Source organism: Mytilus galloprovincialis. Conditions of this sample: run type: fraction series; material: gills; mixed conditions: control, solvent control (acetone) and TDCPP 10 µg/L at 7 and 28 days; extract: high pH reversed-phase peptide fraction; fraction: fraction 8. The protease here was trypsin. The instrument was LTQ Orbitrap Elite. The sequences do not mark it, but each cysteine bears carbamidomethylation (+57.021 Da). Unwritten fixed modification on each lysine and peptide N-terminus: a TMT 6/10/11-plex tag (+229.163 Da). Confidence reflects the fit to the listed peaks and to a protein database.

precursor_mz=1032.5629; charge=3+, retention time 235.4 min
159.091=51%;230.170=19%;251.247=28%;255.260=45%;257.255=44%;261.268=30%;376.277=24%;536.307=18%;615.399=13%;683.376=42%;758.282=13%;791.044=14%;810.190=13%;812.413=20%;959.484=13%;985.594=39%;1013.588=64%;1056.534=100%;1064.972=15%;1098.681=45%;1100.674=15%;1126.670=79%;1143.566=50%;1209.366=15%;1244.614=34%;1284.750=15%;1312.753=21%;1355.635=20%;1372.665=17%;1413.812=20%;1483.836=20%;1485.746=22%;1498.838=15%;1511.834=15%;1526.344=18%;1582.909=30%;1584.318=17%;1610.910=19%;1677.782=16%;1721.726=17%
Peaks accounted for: 376.277 = y1, 536.307 = y2, 683.376 = y3, 812.413 = y4, 959.484 = y5, 1056.534 = y6, 1143.566 = y7, 1244.614 = y8, 1372.665 = y9, 1485.746 = y10, 1013.588 = b8, 1126.670 = b9, 1312.753 = b10, 1511.834 = b12, 1610.910 = b13, 1355.635 = y9-NH3, 985.594 = a8, 1098.681 = a9, 1284.750 = a10, 159.091 = Imm-W, 230.170 = intact tag
Call: GRDVVSAVIWQAVLQTSPFEFCK
Confidence: 99%
Modifications: only the fixed ones; Chemical formula: C136[13C]8H225N33[15N]2O38S; Matched intensity: 65%; Cleavages seen: 14 of 22; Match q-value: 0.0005; Observed mass: 3094.667 Da